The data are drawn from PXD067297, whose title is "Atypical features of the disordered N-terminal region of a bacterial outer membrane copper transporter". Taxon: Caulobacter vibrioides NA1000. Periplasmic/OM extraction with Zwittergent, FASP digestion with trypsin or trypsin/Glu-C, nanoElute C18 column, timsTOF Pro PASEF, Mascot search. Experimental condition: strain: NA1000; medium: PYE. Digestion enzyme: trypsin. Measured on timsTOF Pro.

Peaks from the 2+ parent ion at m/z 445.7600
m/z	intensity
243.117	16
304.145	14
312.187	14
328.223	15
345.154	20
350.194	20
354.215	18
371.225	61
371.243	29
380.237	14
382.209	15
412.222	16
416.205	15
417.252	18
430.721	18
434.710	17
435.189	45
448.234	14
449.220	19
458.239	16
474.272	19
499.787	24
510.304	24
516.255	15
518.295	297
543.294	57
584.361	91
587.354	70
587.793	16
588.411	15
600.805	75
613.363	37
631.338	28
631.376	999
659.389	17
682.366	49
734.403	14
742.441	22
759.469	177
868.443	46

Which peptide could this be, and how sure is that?
MKLTIER (99%)

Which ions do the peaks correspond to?
243.117 is b2-17, 328.223 is int LTI, 350.194 is b6-17(2+), 380.237 is y6(2+), 417.252 is y3, 474.272 is b4, 518.295 is y4, 587.354 is b5, 613.363 is y5-18, 631.376 is y5, 742.441 is y6-17, 759.469 is y6

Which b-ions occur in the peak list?
b4 and b5.